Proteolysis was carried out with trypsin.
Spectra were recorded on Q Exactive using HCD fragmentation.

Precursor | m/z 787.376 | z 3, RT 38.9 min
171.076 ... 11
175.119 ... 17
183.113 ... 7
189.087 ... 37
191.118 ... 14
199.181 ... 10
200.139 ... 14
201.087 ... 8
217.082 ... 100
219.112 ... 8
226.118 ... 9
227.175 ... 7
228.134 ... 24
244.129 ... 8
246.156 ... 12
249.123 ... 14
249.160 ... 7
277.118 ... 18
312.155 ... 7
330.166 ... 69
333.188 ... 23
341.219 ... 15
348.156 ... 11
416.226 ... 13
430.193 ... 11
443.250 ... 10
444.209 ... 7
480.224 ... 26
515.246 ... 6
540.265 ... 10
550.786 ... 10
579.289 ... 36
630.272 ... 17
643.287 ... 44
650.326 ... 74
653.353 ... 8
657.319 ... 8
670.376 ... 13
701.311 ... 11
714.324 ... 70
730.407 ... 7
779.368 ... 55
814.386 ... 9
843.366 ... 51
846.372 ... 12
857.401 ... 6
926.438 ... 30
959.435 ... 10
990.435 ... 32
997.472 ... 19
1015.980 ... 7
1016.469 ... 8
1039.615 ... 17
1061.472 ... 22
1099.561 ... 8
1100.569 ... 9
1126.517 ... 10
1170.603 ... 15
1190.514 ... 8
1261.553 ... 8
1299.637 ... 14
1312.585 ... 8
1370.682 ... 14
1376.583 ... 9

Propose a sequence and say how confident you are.
SELLNLADKDAEAFEAYM(ox)SAR
Conf.: confident, 99%

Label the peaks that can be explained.
175.119 -> y1 | 189.087 -> a2 | 191.118 -> AF-CO internal | 199.181 -> LL-CO internal | 200.139 -> LN-CO internal | 201.087 -> AE internal | 217.082 -> b2 | 219.112 -> AF internal | 227.175 -> LL internal | 228.134 -> LN internal | 244.129 -> DK internal | 246.156 -> y2 | 249.123 -> FE-CO internal | 277.118 -> FE internal | 312.155 -> b3-H2O | 330.166 -> b3 | 333.188 -> y3 | 341.219 -> LLN internal | 348.156 -> EAF internal | 416.226 -> y4-CH4SO | 430.193 -> ADKD internal | 443.250 -> b4 | 444.209 -> KDAE internal | 480.224 -> y4 | 540.265 -> b5-NH3 | 579.289 -> y5-CH4SO | 643.287 -> y5 | 650.326 -> b12²⁺ | 653.353 -> b6-NH3 | 670.376 -> b6 | 714.324 -> y6 | 779.368 -> y7-CH4SO | 843.366 -> y7 | 926.438 -> y8-CH4SO | 959.435 -> y17²⁺ | 990.435 -> y8 | 997.472 -> y9-CH4SO | 1015.980 -> y18²⁺ | 1061.472 -> y9 | 1099.561 -> b10 | 1100.569 -> b10 M+1 | 1126.517 -> y10-CH4SO | 1170.603 -> b11 | 1190.514 -> y10 | 1261.553 -> y11 | 1299.637 -> b12 | 1312.585 -> y12-CH4SO | 1370.682 -> b13 | 1376.583 -> y12

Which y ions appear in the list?
y1, y2, y3, y4, y5, y6, y7, y8, y9, y10, y11, y12, y17 and y18.

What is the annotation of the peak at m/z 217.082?
It is b2 at m/z 217.082: the first 2 residues (SE), charge 1+.

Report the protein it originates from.
Methenyltetrahydrofolate cyclohydrolase (COPRO5265_0481, B5Y7U3, Coprothermobacter proteolyticus), residues 66 to 86.

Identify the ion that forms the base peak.
The signal at m/z 217.082 is annotated b2: the first 2 residues (SE), charge 1+.